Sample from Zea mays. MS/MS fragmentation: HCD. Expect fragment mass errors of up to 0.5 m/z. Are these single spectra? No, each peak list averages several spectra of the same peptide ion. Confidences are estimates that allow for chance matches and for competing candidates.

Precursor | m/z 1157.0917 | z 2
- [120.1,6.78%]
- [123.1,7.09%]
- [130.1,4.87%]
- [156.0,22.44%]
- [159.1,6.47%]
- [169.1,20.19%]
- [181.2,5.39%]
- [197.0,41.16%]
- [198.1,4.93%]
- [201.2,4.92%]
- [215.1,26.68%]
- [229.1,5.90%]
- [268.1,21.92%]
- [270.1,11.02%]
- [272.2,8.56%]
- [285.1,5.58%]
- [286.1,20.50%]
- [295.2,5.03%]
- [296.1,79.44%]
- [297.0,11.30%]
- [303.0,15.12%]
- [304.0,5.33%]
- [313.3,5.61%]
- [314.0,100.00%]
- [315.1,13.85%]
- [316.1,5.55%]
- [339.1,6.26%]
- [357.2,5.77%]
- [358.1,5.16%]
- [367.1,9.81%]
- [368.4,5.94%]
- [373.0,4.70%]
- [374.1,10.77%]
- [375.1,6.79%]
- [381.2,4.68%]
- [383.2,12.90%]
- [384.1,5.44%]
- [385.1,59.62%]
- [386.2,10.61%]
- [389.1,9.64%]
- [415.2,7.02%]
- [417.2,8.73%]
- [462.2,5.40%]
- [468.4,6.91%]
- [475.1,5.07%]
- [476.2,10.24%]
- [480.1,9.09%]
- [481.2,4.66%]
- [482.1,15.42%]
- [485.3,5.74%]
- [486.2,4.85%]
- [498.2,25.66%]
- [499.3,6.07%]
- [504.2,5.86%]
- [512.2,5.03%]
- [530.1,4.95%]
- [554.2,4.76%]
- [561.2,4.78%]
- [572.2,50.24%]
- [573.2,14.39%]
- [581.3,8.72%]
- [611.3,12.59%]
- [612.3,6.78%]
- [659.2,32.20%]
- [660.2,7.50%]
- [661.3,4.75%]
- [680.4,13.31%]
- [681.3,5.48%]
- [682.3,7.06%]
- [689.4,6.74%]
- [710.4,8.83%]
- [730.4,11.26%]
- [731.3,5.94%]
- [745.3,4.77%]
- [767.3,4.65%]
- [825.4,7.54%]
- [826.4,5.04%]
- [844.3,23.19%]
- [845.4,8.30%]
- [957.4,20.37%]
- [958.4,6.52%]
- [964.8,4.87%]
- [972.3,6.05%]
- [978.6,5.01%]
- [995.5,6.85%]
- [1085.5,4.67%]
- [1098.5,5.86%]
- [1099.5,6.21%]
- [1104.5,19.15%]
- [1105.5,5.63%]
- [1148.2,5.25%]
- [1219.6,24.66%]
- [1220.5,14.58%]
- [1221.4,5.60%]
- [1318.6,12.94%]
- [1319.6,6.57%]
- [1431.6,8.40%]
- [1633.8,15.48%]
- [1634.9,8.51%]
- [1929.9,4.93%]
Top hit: (+42.01)-ATVAPVVSDLVDFLNASPTAFH (confidence 99%)
Modified residues: acetylation on the N-terminus
Formula: C106H161N25O33
Monoisotopic mass: 2312.1689 Da
Share of listed intensity explained: 64%
Backbone bonds with an ion: 20 of 21
Order taken from the database: A1-T2
Ion assignments: 120.1 = imm(F), 156.0 = y1, 197.0 = b2-H2O, 215.1 = b2, 285.1 = y2-H2O, 286.1 = a3, 296.1 = b3-H2O, 303.0 = y2, 314.0 = b3, 357.2 = a4, 367.1 = b4-H2O, 374.1 = y3, 385.1 = b4, 386.2 = b4 isotope, 475.1 = y4, 482.1 = b5, 554.2 = y5-H2O, 572.2 = y5, 573.2 = y5 isotope, 581.3 = b6, 659.2 = y6, 660.2 = y6 isotope, 680.4 = b7, 681.3 = b7 isotope, 730.4 = y7, 731.3 = y7 isotope, 767.3 = b8, 844.3 = y8, 845.4 = y8 isotope, 957.4 = y9, 958.4 = y9 isotope, 995.5 = b10, 1104.5 = y10, 1105.5 = y10 isotope, 1148.2 = parent-H2O++, 1219.6 = y11, 1220.5 = y11 isotope, 1318.6 = y12, 1319.6 = y12 isotope, 1431.6 = y13, 1633.8 = y15, 1634.9 = y15 isotope